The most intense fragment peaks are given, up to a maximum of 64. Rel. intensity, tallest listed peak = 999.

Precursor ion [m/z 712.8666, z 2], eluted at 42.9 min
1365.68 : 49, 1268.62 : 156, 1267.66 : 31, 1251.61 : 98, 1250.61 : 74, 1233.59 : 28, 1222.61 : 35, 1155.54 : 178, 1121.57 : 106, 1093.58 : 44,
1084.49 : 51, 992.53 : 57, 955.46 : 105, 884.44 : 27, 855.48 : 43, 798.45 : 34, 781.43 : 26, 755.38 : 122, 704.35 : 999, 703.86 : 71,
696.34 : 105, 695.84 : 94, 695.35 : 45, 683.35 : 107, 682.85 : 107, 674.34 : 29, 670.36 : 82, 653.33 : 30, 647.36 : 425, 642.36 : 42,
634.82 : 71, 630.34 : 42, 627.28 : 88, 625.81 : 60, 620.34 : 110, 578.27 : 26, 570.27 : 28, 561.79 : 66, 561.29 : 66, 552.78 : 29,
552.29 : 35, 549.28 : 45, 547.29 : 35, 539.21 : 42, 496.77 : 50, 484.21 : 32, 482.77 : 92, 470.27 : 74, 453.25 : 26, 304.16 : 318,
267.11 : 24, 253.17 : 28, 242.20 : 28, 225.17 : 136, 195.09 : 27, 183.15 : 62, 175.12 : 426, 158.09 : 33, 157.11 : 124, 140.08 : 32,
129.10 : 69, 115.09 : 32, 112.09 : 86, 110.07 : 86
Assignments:
175.12  y1 +R
304.16  y2 +E
570.27  y4 +HE
627.28  y5 +G
755.38  y6 +K
955.46  y8 +AE
1084.49  y9 +E
1155.54  y10 +A
578.27  y10++
1268.62  y11 +I
634.82  y11++
470.27  b4
670.36  b6 +AE
798.45  b7 +K
855.48  b8 +G
992.53  b9 +H
496.77  b9++
1121.57  b10 +E
561.29  b10++
1250.61  b11 +E
625.81  b11++
157.11  y1-H2O
158.09  y1-NH3
1251.61  y11-NH3
253.17  b2-NH3
453.25  b4-NH3
653.33  b6-NH3
781.43  b7-NH3
552.29  b10-H2O++
552.78  b10-NH3++
1233.59  b11-NH3
242.20  a2
642.36  a6
1093.58  a10
1222.61  a11
703.86  parent-H2O++
704.35  parent-NH3++
195.09  int GH
267.11  int HE
110.07  immonium H
112.09  immonium R-NH3
561.79  b10++ iso1
Leading candidate: RIAEAEKGHEER, probability 99%
Modifications: none
Error: +1.3 ppm
Intensity explained: 71%
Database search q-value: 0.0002

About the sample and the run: Conditions of this sample: organism: human gut metagenome; material: feces; clinical group: healthy. The enzyme used for digestion was trypsin. Fragmentation was carried out by HCD, with orbitrap as the instrument.